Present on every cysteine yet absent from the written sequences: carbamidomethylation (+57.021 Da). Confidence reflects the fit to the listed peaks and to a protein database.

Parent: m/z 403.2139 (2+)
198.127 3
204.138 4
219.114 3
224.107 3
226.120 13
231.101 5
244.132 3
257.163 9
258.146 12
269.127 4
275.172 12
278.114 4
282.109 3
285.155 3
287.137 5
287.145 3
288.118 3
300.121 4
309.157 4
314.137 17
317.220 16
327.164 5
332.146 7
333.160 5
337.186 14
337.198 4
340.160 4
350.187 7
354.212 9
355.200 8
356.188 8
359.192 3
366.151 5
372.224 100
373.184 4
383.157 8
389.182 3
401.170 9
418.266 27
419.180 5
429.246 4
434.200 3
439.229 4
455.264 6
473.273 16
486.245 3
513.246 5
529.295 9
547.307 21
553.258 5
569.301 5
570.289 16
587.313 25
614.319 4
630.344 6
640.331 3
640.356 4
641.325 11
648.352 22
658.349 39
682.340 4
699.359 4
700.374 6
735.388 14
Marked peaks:
* 275.172 = y2
* 372.224 = y3
* 473.273 = y4
* 587.313 = y5
* 658.349 = y6
* 219.114 = b2
* 333.160 = b3
* 434.200 = b4
* 257.163 = y2-H2O
* 258.146 = y2-NH3
* 354.212 = y3-H2O
* 355.200 = y3-NH3
* 455.264 = y4-H2O
* 569.301 = y5-H2O
* 570.289 = y5-NH3
* 285.155 = y5-H2O^2+
* 640.331 = y6-H2O
* 641.325 = y6-NH3
* 513.246 = b5-H2O
* 226.120 = PQ internal
* 269.127 = ANT-H2O internal
* 287.137 = ANT internal
* 309.157 = TPQ-H2O internal
* 327.164 = TPQ internal
Proposed sequence: FANTPQK
Match confidence: secure, 99%
Close rivals: none close
Modified residues: none; Error: +0.3 ppm; Matched intensity: 53%; Backbone bonds with an ion: 5 of 6; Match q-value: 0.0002; Measured neutral mass: 804.413 Da

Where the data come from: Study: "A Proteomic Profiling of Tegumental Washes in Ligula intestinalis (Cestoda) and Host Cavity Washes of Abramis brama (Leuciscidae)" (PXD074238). Conditions of this sample: extract: PBS wash with protease inhibitors. Cleavage enzyme: trypsin. Note that the instrument was timsTOF Pro.